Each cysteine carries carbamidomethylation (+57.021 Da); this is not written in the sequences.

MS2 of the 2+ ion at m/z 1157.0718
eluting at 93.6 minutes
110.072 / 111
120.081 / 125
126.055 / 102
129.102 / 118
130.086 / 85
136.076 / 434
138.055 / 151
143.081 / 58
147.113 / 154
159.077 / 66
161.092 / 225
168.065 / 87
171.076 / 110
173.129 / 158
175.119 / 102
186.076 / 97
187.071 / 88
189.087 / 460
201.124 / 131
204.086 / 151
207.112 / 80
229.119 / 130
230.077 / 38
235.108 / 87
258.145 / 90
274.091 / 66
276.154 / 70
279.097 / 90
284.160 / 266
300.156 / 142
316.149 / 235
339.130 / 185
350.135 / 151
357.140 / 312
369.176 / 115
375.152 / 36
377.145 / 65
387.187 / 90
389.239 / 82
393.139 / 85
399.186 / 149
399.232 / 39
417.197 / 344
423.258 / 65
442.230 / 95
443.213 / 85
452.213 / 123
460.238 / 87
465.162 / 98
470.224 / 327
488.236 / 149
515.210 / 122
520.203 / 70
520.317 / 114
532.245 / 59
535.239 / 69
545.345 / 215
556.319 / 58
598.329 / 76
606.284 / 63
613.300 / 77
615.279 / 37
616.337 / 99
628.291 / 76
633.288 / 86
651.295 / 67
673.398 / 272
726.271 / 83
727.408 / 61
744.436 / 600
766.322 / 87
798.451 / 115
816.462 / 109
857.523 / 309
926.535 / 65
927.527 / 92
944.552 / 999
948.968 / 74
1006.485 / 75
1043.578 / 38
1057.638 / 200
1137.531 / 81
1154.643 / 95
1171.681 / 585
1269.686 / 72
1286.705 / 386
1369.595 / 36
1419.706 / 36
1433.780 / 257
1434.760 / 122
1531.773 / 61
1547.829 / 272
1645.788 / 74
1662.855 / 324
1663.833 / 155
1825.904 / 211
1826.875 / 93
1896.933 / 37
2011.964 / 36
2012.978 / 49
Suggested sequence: TSIDAYDNFDNISLAQRLEK
ID confidence: 99%
PTMs: none | Formula: C100H157N27O36 | Mass error: +0.3 ppm | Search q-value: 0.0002 | Stretches of unproven order: T1-S2
Assigned peaks: 120.081 -> immonium F | 129.102 -> y1-H2O | 130.086 -> y1-NH3 | 136.076 -> immonium Y | 147.113 -> y1 | 159.077 -> int. DA-CO | 161.092 -> a2 | 171.076 -> b2-H2O | 173.129 -> int. SI-CO | 187.071 -> int. DA | 189.087 -> b2 | 201.124 -> int. SI | 207.112 -> int. AY-CO | 229.119 -> int. ID | 230.077 -> int. DN | 235.108 -> int. AY | 258.145 -> y2-H2O | 276.154 -> y2 | 279.097 -> int. YD | 284.160 -> b3-H2O | 300.156 -> int. IDA | 316.149 -> int. SID | 350.135 -> int. DAY | 377.145 -> int. DNF | 387.187 -> int. SIDA | 389.239 -> y3 | 393.139 -> int. YDN | 399.186 -> b4-H2O | 399.232 -> int. RLE | 417.197 -> b4 | 460.238 -> a5 | 465.162 -> int. DAYD | 470.224 -> b5-H2O | 488.236 -> b5 | 545.345 -> y4 | 633.288 -> b6-H2O | 651.295 -> b6 | 673.398 -> y5 | 727.408 -> y6-NH3 | 744.436 -> y6 | 766.322 -> b7 | 857.523 -> y7 | 926.535 -> y8-H2O | 927.527 -> y8-NH3 | 944.552 -> y8 | 948.968 -> y16(2+) | 1006.485 -> y17(2+) | 1057.638 -> y9 | 1154.643 -> y10-NH3 | 1171.681 -> y10 | 1269.686 -> y11-NH3 | 1286.705 -> y11 | 1369.595 -> b12 | 1433.780 -> y12 | 1547.829 -> y13 | 1645.788 -> y14-NH3 | 1662.855 -> y14 | 1825.904 -> y15 | 1896.933 -> y16 | 2011.964 -> y17 | 2012.978 -> y17 isotope

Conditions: Species listed for the study: Homo sapiens and Mus musculus. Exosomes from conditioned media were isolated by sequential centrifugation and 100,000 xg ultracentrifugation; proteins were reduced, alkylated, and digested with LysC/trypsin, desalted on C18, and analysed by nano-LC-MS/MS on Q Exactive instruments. The sample: strain: Pan02 (pancreatic cancer cell line); material: exosomes from cell culture supernatant; extract: sequential ultracentrifugation, tryptic digest. Protease for the digest: trypsin. Fragmentation type: HCD.